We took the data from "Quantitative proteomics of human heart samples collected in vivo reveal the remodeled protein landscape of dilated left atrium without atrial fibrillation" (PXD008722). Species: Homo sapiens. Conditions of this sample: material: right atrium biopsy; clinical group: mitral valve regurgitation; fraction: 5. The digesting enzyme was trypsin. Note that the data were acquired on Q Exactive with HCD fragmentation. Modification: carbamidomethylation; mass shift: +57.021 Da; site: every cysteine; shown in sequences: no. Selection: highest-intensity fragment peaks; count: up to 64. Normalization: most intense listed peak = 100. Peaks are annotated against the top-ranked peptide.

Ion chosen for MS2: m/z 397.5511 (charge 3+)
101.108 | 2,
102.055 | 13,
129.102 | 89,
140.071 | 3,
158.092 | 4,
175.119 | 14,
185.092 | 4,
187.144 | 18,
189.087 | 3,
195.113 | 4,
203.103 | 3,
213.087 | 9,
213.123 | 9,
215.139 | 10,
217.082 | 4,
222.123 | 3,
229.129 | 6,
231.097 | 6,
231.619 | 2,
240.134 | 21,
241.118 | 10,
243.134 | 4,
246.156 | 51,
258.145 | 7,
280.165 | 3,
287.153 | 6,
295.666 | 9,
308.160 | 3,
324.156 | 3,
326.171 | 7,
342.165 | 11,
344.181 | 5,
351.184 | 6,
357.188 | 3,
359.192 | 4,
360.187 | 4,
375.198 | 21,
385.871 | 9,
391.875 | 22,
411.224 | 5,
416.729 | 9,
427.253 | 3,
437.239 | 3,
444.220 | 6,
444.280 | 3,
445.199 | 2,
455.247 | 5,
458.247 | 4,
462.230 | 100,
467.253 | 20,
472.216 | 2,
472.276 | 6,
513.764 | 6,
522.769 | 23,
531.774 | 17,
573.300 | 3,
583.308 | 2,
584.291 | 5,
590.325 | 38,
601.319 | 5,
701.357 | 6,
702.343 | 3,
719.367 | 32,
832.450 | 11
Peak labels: 175.119 y1 +R, 590.325 y5, 295.666 y5(2+), 719.367 y6 +E, 360.187 y6(2+), 832.450 y7 +L, 416.729 y7(2+), 467.253 y8(2+) +T, 258.145 b2 +EK, 359.192 b3 +T, 472.276 b4 +L, 601.319 b5 +E, 158.092 y1-NH3, 573.300 y5-NH3, 287.153 y5-NH3(2+), 701.357 y6-H2O, 702.343 y6-NH3, 351.184 y6-H2O(2+), 458.247 y8-H2O(2+), 240.134 b2-H2O, 241.118 b2-NH3, 342.165 b3-NH3, 455.247 b4-NH3, 583.308 b5-H2O, 584.291 b5-NH3, 102.055 a1, 444.280 a4, 391.875 parent-NH3(3+), 326.171 TLE-H2O internal, 344.181 TLE internal, 101.108 K immonium
Candidate: EKTLEAEKSR
P(correct): 0.90
Alternative assignments: KETLEAEKSR, probability 0.10
Modified residues: none
Elemental formula: C49H87N15O19
Calculated monoisotopic mass: 1189.6303 Da
Backbone bonds with an ion: 5 of 9
Taxon: Homo sapiens
Observed mass: 1189.631 Da
Residues whose order the peaks leave open: E1-K2, A6-S9